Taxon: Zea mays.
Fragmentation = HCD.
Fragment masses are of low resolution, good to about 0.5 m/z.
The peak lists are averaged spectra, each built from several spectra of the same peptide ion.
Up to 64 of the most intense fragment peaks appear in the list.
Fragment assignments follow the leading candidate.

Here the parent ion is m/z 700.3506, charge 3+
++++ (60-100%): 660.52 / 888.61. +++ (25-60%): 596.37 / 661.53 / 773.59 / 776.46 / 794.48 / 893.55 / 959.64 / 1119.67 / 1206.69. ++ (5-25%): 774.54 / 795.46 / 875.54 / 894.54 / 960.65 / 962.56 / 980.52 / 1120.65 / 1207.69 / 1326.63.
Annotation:
| m/z | ion |
|---|---|
| 660.52 | y6 |
| 773.59 | y7 +I |
| 888.61 | y8 +D |
| 959.64 | y9 +A |
| 1119.67 | y10 +C(+57.02) |
| 1206.69 | y11 +S |
| 596.37 | b6 |
| 794.48 | b8 +PT |
| 893.55 | b9 +V |
| 980.52 | b10 +S |
| 1326.63 | b13 +C(+57.02)AD |
| 776.46 | b8-H2O |
| 875.54 | b9-H2O |
| 962.56 | b10-H2O |
| 661.53 | y6 iso1 |
| 774.54 | y7 iso1 |
| 795.46 | b8 iso1 |
| 894.54 | b9 iso1 |
| 960.65 | y9 iso1 |
| 1120.65 | y10 iso1 |
| 1207.69 | y11 iso1 |
Top candidate: VHAAC(+57.02)GPTVSC(+57.02)ADITVLATR
Probability: 90%
Formula: C87H147N27O29S2; Bonds covered: 8 of 19